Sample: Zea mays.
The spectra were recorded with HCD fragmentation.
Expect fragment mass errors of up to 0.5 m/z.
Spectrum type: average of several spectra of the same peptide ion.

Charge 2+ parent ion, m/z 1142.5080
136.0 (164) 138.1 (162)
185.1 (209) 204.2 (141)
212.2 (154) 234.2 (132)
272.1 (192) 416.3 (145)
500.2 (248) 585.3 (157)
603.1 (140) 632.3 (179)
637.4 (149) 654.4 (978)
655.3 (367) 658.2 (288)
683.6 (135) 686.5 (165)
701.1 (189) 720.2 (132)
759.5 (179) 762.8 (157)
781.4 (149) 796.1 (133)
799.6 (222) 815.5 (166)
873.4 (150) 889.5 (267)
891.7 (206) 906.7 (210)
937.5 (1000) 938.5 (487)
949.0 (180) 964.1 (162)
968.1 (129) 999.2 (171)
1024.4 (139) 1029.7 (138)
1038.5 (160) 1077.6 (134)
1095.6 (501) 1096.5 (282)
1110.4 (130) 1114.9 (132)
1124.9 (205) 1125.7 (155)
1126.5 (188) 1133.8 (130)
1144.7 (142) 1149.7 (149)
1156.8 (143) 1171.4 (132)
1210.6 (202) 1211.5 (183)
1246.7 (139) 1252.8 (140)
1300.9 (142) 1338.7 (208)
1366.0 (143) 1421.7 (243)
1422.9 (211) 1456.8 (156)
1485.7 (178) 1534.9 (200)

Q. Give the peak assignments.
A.
mz,ion
272.1,y2
654.4,y6
937.5,y8
1038.5,y9
1095.6,y10
1210.6,y11
1338.7,y12
1485.7,y13
686.5,b6
1246.7,b11
637.4,y6-NH3
1077.6,y10-H2O
781.4,b7-H2O
500.2,b5 or y4
1133.8,precursor-H2O^2+
655.3,y6 13C
938.5,y8 13C
1096.5,y10 13C
1211.5,y11 13C

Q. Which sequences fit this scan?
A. TPDEGWIM(ox)QDGTPWPGNNPR
Reliability: 99%

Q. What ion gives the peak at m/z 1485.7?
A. The peak at m/z 1485.7 is y13: the last 13 residues (MQDGTPWPGNNPR), charge 1+.

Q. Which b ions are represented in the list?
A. b6 and b11.